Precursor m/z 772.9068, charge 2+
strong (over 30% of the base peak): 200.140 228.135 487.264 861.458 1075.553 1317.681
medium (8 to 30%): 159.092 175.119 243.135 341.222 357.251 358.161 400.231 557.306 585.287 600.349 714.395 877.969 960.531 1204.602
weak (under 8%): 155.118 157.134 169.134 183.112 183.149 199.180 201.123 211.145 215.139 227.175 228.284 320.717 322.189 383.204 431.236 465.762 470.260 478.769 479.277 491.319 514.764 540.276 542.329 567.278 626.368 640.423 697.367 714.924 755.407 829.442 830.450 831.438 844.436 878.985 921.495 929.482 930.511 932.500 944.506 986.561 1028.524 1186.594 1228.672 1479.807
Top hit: [Carbamidomethyl]-GLLEDVFNLSPAGR
Probability correct: 0.70
Close rivals: another sequence or form 0.30
Neutral mass: 1543.799 Da
Assignments: 175.119 is y1, 183.112 is LS-H2O internal, 199.180 is LL-CO internal, 200.140 is a2, 201.123 is LS internal, 215.139 is LE-CO internal, 227.175 is LL internal, 228.135 is b2, 243.135 is LE internal, 341.222 is b3, 358.161 is LED internal, 383.204 is y4-NH3, 400.231 is y4, 431.236 is y8++, 470.260 is b4, 487.264 is y5, 567.278 is b5-H2O, 585.287 is b5, 600.349 is y6, 697.367 is y7-NH3, 714.395 is y7, 831.438 is b7, 844.436 is y8-NH3, 861.458 is y8, 960.531 is y9, 1075.553 is y10, 1186.594 is y11-H2O, 1204.602 is y11, 1317.681 is y12

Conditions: Sample organism: Bombyx mori. The sample: material: whole animal; time: egg, freshly laid (white); stage: egg. Digest: trypsin. Acquisition details: instrument Orbitrap Exploris 480, fragmentation HCD.